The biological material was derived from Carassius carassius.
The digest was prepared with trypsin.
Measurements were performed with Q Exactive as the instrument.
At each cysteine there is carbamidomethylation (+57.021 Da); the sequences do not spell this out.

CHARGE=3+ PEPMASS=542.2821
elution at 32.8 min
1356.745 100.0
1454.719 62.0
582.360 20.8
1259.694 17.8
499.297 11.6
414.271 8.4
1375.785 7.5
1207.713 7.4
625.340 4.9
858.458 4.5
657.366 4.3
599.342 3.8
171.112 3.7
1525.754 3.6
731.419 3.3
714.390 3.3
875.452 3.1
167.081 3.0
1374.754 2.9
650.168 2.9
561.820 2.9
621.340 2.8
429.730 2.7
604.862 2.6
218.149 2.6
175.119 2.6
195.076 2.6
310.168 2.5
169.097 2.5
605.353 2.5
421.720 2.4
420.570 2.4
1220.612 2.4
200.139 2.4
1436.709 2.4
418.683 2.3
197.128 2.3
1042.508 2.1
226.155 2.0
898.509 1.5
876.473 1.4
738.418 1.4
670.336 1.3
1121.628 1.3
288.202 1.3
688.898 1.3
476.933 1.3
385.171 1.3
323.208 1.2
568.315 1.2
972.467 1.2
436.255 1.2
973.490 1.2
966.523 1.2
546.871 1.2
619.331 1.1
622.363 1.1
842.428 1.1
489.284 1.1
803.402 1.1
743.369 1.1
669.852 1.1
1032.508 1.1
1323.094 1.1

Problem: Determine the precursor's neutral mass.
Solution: (m/z − 1.00728) × 3 = 1623.824 Da.

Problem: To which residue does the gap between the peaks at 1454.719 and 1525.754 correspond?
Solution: The distance between the peaks is 71.035, which fits the residue mass of alanine (A), 71.037.

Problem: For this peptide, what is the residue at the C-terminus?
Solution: The residue is arginine (R).

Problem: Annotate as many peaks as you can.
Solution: y_1+ = 175.119 | y_2+ = 288.202 | y_4+ = 499.297 | y_10+ = 1220.612 | y_12+ = 1454.719 | y_13+ = 1525.754 | b_2+ = 171.112 | y_5-H3PO4+ = 568.315 | y_6-H3PO4+ = 625.340 | y_7-H3PO4+ = 738.418 | y_10-H3PO4++ = 561.820 | y_11-H3PO4+ = 1259.694 | y_11-H2O++ = 670.336 | y_12-H3PO4+ = 1356.745 | y_12-H2O+ = 1436.709 | y_13-H3PO4++ = 714.390 | int. AP = 169.097 | int. PHRVE = 619.331

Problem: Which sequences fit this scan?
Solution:
* VAPHRVEIGS(ph)PNLR, 0.99

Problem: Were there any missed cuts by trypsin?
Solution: missed=1; after R5.

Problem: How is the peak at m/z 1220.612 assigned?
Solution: m/z 1220.612 is labelled y_10+, which refers to the last 10 residues (RVEIGSPNLR), charge 1+.